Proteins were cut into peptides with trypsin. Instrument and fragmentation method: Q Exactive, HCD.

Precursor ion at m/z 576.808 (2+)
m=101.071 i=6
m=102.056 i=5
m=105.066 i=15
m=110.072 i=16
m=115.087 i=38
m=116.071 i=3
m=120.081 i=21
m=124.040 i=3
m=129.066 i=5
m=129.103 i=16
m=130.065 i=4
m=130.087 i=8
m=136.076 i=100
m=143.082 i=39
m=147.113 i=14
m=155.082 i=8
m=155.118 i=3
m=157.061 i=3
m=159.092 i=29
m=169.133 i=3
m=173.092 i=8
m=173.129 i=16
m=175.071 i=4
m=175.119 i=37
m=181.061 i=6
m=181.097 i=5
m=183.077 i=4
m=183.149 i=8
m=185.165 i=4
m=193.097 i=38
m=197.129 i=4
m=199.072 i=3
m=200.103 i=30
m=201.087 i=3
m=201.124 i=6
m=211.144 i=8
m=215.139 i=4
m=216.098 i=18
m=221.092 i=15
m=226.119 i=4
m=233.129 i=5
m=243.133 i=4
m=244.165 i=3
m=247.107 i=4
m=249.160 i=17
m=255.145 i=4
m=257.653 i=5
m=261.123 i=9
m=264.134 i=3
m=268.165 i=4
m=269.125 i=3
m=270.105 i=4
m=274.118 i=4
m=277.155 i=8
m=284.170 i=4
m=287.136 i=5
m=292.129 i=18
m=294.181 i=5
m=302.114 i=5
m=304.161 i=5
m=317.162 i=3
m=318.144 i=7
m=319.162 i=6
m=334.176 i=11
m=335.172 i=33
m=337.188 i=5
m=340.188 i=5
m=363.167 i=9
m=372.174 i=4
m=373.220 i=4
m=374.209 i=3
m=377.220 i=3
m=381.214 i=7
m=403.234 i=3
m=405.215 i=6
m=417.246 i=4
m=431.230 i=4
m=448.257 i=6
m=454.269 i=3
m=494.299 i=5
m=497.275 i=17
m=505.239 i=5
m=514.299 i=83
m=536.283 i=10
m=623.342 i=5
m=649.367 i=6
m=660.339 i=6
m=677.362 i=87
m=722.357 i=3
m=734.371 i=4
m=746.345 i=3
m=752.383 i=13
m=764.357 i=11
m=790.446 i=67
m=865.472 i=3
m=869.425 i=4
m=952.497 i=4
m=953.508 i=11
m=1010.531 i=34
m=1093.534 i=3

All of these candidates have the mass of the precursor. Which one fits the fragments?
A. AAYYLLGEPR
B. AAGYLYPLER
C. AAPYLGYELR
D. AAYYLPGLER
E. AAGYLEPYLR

Result: B, AAGYLYPLER.

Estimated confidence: 99%
Peak annotations:
101.071	int. AG-CO
102.056	Imm-E
115.087	a2
129.066	int. AG
136.076	Imm-Y
143.082	b2
175.119	y1
183.149	int. PL-CO
193.097	int. GY-CO
200.103	b3
211.144	int. PL
215.139	int. LE-CO
221.092	int. GY
233.129	int. YP-CO
243.133	int. LE
249.160	int. YL-CO
261.123	int. YP
277.155	int. YL
287.136	y2-NH3
292.129	int. AGY
304.161	y2
334.176	int. GYL
335.172	a4
340.188	int. PLE
363.167	b4
374.209	int. LYP
405.215	int. AGYL
417.246	y3
497.275	y4-NH3
514.299	y4
660.339	y5-NH3
677.362	y5
790.446	y6
953.508	y7
1010.531	y8